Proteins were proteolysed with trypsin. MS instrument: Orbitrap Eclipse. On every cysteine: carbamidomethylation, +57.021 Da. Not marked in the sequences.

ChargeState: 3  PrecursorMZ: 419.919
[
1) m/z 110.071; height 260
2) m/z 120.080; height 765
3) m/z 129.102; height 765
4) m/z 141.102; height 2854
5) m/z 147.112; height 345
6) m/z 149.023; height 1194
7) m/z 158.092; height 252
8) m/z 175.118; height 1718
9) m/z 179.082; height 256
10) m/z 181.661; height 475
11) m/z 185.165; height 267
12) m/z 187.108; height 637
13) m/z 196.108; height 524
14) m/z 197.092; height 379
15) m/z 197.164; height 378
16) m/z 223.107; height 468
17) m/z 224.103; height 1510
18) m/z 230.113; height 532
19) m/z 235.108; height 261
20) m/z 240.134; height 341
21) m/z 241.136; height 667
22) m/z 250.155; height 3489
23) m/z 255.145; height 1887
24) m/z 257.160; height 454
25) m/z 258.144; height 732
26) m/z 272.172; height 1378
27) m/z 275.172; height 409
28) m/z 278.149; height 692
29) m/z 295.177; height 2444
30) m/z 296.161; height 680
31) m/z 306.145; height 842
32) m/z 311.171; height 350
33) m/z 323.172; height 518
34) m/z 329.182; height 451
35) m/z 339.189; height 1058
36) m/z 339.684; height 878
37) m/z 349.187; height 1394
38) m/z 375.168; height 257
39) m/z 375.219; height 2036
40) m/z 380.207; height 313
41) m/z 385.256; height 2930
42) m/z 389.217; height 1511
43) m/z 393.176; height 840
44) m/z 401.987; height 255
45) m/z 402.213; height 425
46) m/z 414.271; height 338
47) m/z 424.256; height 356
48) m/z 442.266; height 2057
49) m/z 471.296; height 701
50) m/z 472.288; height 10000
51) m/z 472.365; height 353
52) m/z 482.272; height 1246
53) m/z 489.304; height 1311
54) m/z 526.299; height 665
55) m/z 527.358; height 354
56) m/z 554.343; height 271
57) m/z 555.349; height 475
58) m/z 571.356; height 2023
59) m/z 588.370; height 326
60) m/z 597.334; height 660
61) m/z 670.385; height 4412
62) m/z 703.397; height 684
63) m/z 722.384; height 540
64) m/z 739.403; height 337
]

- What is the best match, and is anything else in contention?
  1. KAELIDVLTQK - confident, 99%

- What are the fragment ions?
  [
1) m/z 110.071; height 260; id n/a
2) m/z 120.080; height 765; id n/a
3) m/z 129.102; height 765; id y1-H2O
4) m/z 141.102; height 2854; id n/a
5) m/z 147.112; height 345; id y1
6) m/z 149.023; height 1194; id n/a
7) m/z 158.092; height 252; id n/a
8) m/z 175.118; height 1718; id n/a
9) m/z 179.082; height 256; id n/a
10) m/z 181.661; height 475; id n/a
11) m/z 185.165; height 267; id n/a
12) m/z 187.108; height 637; id n/a
13) m/z 196.108; height 524; id n/a
14) m/z 197.092; height 379; id n/a
15) m/z 197.164; height 378; id n/a
16) m/z 223.107; height 468; id n/a
17) m/z 224.103; height 1510; id n/a
18) m/z 230.113; height 532; id n/a
19) m/z 235.108; height 261; id n/a
20) m/z 240.134; height 341; id n/a
21) m/z 241.136; height 667; id n/a
22) m/z 250.155; height 3489; id n/a
23) m/z 255.145; height 1887; id n/a
24) m/z 257.160; height 454; id y2-H2O
25) m/z 258.144; height 732; id y2-NH3
26) m/z 272.172; height 1378; id n/a
27) m/z 275.172; height 409; id y2
28) m/z 278.149; height 692; id n/a
29) m/z 295.177; height 2444; id n/a
30) m/z 296.161; height 680; id n/a
31) m/z 306.145; height 842; id n/a
32) m/z 311.171; height 350; id b3-H2O
33) m/z 323.172; height 518; id n/a
34) m/z 329.182; height 451; id b3
35) m/z 339.189; height 1058; id n/a
36) m/z 339.684; height 878; id n/a
37) m/z 349.187; height 1394; id n/a
38) m/z 375.168; height 257; id n/a
39) m/z 375.219; height 2036; id n/a
40) m/z 380.207; height 313; id n/a
41) m/z 385.256; height 2930; id n/a
42) m/z 389.217; height 1511; id n/a
43) m/z 393.176; height 840; id n/a
44) m/z 401.987; height 255; id n/a
45) m/z 402.213; height 425; id n/a
46) m/z 414.271; height 338; id a4
47) m/z 424.256; height 356; id b4-H2O
48) m/z 442.266; height 2057; id b4
49) m/z 471.296; height 701; id y4-H2O
50) m/z 472.288; height 10000; id n/a
51) m/z 472.365; height 353; id n/a
52) m/z 482.272; height 1246; id n/a
53) m/z 489.304; height 1311; id y4
54) m/z 526.299; height 665; id n/a
55) m/z 527.358; height 354; id a5
56) m/z 554.343; height 271; id n/a
57) m/z 555.349; height 475; id b5
58) m/z 571.356; height 2023; id n/a
59) m/z 588.370; height 326; id y5
60) m/z 597.334; height 660; id n/a
61) m/z 670.385; height 4412; id b6
62) m/z 703.397; height 684; id y6
63) m/z 722.384; height 540; id n/a
64) m/z 739.403; height 337; id n/a
]

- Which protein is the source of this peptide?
  DNA-binding protein HupB (hupB, P9WMK7), residues 5 to 15.

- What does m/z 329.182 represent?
  Ion: b3. m/z: 329.182. Corresponds to the first 3 residues (KAE), charge 1+.

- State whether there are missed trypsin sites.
  Number missed: 1, directly after K1.

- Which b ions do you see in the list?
  b3, b4, b5 and b6.